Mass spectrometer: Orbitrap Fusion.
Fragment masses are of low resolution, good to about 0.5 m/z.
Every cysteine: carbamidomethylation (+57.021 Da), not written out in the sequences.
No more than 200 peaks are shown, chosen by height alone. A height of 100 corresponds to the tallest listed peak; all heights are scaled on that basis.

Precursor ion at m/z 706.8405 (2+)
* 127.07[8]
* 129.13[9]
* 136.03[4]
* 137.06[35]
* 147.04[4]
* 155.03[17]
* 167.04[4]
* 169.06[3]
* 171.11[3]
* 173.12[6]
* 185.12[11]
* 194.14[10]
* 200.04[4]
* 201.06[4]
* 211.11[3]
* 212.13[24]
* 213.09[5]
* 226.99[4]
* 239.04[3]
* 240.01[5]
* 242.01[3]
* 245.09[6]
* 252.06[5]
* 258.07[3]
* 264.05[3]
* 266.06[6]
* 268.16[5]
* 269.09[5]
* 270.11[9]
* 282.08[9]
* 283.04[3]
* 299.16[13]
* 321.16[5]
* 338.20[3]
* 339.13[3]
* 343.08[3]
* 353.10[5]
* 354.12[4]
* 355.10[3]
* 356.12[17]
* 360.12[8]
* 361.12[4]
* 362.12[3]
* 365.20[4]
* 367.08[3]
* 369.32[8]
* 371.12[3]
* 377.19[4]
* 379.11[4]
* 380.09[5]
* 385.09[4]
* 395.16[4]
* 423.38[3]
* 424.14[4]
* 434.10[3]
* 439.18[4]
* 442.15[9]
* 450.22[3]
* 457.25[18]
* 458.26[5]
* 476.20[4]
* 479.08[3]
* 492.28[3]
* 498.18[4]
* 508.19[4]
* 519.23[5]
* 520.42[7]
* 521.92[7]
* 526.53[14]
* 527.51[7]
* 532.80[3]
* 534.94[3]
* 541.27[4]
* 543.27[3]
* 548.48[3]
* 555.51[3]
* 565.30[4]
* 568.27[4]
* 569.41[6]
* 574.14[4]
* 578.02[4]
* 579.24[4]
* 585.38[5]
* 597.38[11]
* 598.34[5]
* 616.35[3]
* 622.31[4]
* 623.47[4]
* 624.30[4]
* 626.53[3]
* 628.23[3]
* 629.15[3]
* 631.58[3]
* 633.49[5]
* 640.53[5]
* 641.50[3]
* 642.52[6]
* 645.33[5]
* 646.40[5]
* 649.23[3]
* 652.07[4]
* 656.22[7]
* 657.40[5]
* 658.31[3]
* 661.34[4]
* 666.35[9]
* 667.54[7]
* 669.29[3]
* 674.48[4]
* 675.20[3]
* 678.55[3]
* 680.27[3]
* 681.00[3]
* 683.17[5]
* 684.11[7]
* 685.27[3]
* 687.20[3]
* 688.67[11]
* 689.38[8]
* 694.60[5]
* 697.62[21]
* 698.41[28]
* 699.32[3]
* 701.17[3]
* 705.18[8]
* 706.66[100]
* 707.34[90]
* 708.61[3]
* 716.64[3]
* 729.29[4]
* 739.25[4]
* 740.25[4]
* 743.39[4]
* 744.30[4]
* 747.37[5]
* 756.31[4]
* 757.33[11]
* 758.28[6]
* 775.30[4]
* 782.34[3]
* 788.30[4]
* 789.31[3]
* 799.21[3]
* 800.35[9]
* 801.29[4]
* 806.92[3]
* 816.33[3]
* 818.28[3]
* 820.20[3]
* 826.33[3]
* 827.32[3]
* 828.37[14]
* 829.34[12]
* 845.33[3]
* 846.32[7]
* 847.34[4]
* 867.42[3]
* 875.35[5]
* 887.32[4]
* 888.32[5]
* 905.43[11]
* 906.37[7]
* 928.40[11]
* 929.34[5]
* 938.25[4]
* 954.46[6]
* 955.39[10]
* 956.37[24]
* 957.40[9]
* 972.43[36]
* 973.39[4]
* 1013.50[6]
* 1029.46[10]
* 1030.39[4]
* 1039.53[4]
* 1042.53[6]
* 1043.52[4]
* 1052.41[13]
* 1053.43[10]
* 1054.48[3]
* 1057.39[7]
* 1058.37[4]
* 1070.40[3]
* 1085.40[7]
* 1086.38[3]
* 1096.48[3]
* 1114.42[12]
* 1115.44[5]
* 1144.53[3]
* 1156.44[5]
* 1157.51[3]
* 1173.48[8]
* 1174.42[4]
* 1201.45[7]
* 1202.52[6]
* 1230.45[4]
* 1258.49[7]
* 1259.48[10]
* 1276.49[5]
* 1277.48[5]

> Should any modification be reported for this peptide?
Yes, record a heavy SILAC label on R1 and a heavy SILAC label on K13.

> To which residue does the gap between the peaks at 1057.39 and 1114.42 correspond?
They sit 57.03 apart, and that matches glycine (G) (residue mass 57.02).

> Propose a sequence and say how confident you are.
R(+10.01)DLMACAQTGSGK(+8.01) (firm, 99%)

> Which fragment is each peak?
137.06  y1-H2O
956.37  b8
212.13  y2
697.62  parent-H2O++
457.25  y5
155.03  y1
356.12  y4
828.37  b7
299.16  y3
1114.42  b10
757.33  b6
597.38  b5
194.14  y2-H2O
957.40  b8 isotope
282.08  b2
1258.49  b12
1201.45  b11
1057.39  b9
1202.52  b11 isotope
758.28  b6 isotope
598.34  b5 isotope
1115.44  b10 isotope
585.38  y6
458.26  y5 isotope
1058.37  b9 isotope
887.32  y9
395.16  b3
508.19  b4-H2O
377.19  b3-H2O
816.33  y8
338.20  y4-H2O
1096.48  b10-H2O
264.05  b2-H2O
367.08  a3